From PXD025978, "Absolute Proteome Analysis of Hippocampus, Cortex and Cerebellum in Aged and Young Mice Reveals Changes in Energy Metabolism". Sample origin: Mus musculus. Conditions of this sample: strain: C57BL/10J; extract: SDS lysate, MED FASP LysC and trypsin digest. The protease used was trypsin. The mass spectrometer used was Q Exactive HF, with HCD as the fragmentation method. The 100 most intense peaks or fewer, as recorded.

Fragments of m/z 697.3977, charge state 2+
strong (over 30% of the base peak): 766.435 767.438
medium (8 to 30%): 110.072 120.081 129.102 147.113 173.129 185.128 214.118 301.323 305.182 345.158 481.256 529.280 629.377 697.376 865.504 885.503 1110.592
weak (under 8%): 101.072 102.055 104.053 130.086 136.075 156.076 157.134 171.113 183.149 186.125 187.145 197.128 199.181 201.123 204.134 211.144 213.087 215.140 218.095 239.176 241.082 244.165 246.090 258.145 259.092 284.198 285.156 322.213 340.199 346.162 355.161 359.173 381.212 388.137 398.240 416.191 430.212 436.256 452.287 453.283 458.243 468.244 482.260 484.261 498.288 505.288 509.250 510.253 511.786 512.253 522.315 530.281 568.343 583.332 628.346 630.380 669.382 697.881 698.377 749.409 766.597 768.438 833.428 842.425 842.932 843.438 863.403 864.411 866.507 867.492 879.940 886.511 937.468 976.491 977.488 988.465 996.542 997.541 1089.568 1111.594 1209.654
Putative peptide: LAVNMVPFPRLH
Conf.: very likely, 90%
Not ruled out: none close
Modified residues: none; Formula: C65H104N18O14S; Precursor mass error: +7.8 ppm; Share of listed intensity explained: 57%; Backbone bonds with an ion: 8 of 11; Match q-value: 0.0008
Annotation: 104.053 (imm. M) | 110.072 (imm. H) | 120.081 (imm. F) | 156.076 (y1+) | 157.134 (a2+) | 171.113 (internal AV) | 185.128 (b2+) | 186.125 (internal VN-CO) | 197.128 (internal VP) | 214.118 (internal VN) | 218.095 (internal NM-CO) | 246.090 (internal NM) | 284.198 (b3+) | 285.156 (internal AVN) | 345.158 (internal VNM) | 346.162 (internal VNM iso1) | 381.212 (b4-NH3+) | 398.240 (b4+) | 505.288 (y4-NH3+) | 512.253 (b5-NH3+) | 522.315 (y4+) | 529.280 (b5+) | 530.281 (b5+ iso1) | 628.346 (b6+) | 669.382 (y5+) | 749.409 (y6-NH3+) | 766.435 (y6+) | 767.438 (y6+ iso1) | 768.438 (y6+ iso2) | 865.504 (y7+) | 866.507 (y7+ iso1) | 996.542 (y8+) | 997.541 (y8+ iso1) | 1110.592 (y9+) | 1111.594 (y9+ iso1) | 1209.654 (y10+)